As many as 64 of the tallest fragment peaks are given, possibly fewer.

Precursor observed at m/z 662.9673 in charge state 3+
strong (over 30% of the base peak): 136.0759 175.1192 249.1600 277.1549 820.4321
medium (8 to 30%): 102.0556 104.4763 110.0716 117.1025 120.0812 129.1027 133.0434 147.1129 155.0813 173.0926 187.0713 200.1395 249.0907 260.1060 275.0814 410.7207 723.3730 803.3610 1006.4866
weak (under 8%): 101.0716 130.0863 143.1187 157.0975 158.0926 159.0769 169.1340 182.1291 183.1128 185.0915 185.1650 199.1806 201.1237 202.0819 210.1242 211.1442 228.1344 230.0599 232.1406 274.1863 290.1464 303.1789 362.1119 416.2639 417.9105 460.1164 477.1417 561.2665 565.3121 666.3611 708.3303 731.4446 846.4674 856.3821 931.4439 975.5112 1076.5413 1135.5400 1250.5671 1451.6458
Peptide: YLVC(+57.02)NSDEGEPGTFKDR
Assignment confidence: almost certain, 99%
Mods: carbamidomethylation on C4
Precursor error: +0.6 ppm
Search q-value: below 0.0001
Source protein: NADH-quinone oxidoreductase subunit F (nuoF, A0ABR4RLX1)
Measured neutral mass: 1985.880 Da
Peak labels: 102.0556 -> imm(E), 120.0812 -> imm(F), 133.0434 -> imm(C(cam)), 136.0759 -> imm(Y), 155.0813 -> PG internal, 158.0926 -> y1-NH3, 159.0769 -> GT internal, 175.1192 -> y1, 187.0713 -> EG internal, 202.0819 -> NS internal, 249.1600 -> a2, 260.1060 -> VC(+57.02) internal, 275.0814 -> C(+57.02)N internal, 277.1549 -> b2, 290.1464 -> y2, 362.1119 -> C(+57.02)NS internal, 410.7207 -> y7(2+), 477.1417 -> C(+57.02)NSD internal, 565.3121 -> y4, 666.3611 -> y5, 723.3730 -> y6, 820.4321 -> y7, 1135.5400 -> y10, 1250.5671 -> y11, 1451.6458 -> y13

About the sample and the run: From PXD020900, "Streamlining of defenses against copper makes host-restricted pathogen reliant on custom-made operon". In terms of species, the sample is from Bordetella bronchiseptica. The digesting enzyme was trypsin. What were the spectra measured on? Q Exactive.